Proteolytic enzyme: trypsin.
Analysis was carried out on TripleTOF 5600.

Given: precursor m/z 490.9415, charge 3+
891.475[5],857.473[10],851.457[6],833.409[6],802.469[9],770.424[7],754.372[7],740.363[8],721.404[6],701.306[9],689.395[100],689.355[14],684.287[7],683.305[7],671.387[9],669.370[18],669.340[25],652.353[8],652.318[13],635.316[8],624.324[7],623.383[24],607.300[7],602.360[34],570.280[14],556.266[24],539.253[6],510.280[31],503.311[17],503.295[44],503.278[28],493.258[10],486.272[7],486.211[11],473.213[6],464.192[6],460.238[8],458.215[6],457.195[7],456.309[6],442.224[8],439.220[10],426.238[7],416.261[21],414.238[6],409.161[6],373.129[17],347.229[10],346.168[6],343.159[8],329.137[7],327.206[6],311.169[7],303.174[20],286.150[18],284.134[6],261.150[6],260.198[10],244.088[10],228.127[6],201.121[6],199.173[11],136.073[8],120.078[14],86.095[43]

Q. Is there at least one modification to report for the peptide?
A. No, there is none to report.

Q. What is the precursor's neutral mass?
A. The expression (m/z − 1.00728) × 3 evaluates to 1469.803 Da.

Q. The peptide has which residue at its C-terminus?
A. Arginine (R)

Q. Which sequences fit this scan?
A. LNLDNVISVSIGAR
Estimated probability: 99%

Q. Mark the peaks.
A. 86.095 imm L/I, 201.121 int(IS), 286.150 y3-NH3, 303.174 y3, 343.159 int(NLD), 416.261 y4, 439.220 b4-NH3, 486.272 y5-NH3, 503.295 y5, 570.280 b5, 602.360 y6, 652.318 b6-NH3, 671.387 y7-H2O, 689.395 y7, 802.469 y8, 851.457 b8-H2O

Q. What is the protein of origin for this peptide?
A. Probable ATP-dependent RNA helicase DDX52 (DDX52, Q9Y2R4), residues 366 to 379.

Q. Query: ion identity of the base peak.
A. The ion y7 accounts for m/z 689.395: the last 7 residues (SVSIGAR), charge 1+.

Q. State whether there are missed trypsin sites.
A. Zero.